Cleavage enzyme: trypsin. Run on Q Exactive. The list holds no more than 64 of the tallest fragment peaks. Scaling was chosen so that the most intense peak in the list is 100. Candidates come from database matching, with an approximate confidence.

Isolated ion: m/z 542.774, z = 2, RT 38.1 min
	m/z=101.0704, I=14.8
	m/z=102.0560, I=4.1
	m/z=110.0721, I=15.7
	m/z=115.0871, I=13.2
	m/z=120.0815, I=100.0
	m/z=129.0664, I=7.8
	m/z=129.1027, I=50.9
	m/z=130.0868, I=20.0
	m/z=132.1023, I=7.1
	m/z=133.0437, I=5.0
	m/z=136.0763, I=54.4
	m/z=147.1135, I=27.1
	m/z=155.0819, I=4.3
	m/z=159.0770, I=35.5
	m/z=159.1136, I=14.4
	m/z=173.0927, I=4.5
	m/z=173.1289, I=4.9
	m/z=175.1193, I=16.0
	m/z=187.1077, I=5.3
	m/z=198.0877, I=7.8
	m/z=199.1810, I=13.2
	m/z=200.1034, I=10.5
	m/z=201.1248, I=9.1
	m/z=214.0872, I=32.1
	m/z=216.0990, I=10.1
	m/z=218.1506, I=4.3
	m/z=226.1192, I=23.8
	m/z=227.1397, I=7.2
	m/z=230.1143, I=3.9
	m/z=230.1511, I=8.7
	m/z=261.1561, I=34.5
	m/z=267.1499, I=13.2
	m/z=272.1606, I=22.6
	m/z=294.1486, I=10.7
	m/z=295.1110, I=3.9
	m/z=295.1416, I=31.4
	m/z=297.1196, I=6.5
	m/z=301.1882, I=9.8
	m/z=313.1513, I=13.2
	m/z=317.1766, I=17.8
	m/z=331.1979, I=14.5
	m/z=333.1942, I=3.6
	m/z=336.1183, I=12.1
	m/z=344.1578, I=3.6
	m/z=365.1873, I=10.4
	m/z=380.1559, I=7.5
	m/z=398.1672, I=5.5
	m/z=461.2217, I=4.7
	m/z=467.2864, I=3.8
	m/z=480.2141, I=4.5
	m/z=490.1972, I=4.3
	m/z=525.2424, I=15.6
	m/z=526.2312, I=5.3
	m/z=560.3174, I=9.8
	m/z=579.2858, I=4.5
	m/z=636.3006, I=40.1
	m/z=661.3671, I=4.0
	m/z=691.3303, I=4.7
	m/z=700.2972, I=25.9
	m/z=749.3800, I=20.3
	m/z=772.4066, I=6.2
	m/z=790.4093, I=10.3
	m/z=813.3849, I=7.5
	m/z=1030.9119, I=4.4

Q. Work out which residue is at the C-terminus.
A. K, that is, lysine.

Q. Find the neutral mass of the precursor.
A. 1083.533 Da = 2 × (m/z − 1.00728).

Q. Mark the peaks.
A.
y1-H2O 129.1027
y1-NH3 130.0868
imm Y 136.0763
y1 147.1135
b2 159.0770
y2-CH4SO 230.1511
b3 272.1606
y2 294.1486
y3-CH4SO 301.1882
internal GYD 336.1183
y3 365.1873
y4 480.2141
y6-CH4SO 636.3006
y6 700.2972
y7 813.3849

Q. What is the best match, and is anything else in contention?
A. SALLGYDAM[Oxidation]K (firm)

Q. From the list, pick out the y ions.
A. y1, y2, y3, y4, y6 and y7.

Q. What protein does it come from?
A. HD-GYP domain-containing protein (HMPREF9195_01634, A0AA87TEM9, Treponema medium), residues 305 to 314.

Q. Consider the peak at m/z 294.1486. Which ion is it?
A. m/z: 294.1486 | Ion: y2 | Description: the last 2 residues (MK), charge 1+